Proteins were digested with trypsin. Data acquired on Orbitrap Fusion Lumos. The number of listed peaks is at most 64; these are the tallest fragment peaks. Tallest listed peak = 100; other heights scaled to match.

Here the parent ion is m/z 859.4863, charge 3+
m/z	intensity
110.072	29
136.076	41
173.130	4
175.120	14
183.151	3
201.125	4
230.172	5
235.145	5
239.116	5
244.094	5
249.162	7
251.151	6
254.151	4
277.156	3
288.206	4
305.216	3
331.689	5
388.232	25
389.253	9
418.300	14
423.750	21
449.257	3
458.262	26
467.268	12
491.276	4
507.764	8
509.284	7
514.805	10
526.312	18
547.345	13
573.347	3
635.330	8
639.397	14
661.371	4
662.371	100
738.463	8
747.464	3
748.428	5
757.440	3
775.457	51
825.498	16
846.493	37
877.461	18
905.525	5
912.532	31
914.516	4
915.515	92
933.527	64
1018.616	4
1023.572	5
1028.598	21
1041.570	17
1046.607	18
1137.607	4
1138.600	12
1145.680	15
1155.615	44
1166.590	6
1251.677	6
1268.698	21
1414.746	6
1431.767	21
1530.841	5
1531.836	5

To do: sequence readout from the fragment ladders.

For precursor m/z 859.4863 and charge 3+: neutral mass 2575.437 Da.

y ladder (C-terminus first), start = water + proton (19.018):
y1 175.120: +156.102 = R
y2 288.206: +113.086 = L/I
y3 389.253: +101.047 = T
y4 526.312: +137.059 = H
y5 639.397: +113.085 = L/I
y6 738.463: +99.066 = V
y7 825.498: +87.035 = S
y8 912.532: +87.034 = S
y9 1041.570: +129.038 = E
y10 1155.615: +114.045 = N
y11 1268.698: +113.083 = L/I
y12 1431.767: +163.069 = Y
y13 1530.841: +99.074 = V
Remaining mass between the last y ion and MH+: 1045.60 = residues not identified by this step

Beginning at a proton (1.007), read the b ions from the N-terminus:
b1 418.300: +417.293 = L/I with the terminal +304.21
b2 547.345: +129.045 = E
b3 662.371: +115.026 = D
b4 775.457: +113.086 = L/I
b5 846.493: +71.036 = A
b6 933.527: +87.034 = S
b7 1046.607: +113.080 = L/I
b8 1145.680: +99.073 = V

This spectrum was matched to [TMTpro]-LEDLASLVYLNESSVLHTLR, which has a computed mass of 2575.418 Da. The mass differences alone cannot distinguish L from I.

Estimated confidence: almost certain, 99%
Annotation: 110.072 = immonium H; 136.076 = immonium Y; 173.130 = internal SL-CO; 175.120 = y1; 201.125 = internal SL; 239.116 = internal HT; 244.094 = internal NE; 249.162 = internal YL-CO; 251.151 = internal LH; 277.156 = internal YL; 288.206 = y2; 305.216 = whole tag; 389.253 = y3; 418.300 = b1; 509.284 = y4-NH3; 526.312 = y4; 547.345 = b2; 639.397 = y5; 662.371 = b3; 738.463 = y6; 747.464 = a4; 757.440 = b4-H2O; 775.457 = b4; 825.498 = y7; 846.493 = b5; 905.525 = a6; 912.532 = y8; 915.515 = b6-H2O; 933.527 = b6; 1018.616 = a7; 1023.572 = y9-H2O; 1028.598 = b7-H2O; 1041.570 = y9; 1046.607 = b7; 1137.607 = y10-H2O; 1138.600 = y10-NH3; 1145.680 = b8; 1155.615 = y10; 1251.677 = y11-NH3; 1268.698 = y11; 1414.746 = y12-NH3; 1431.767 = y12; 1530.841 = y13; 1531.836 = y13 isotope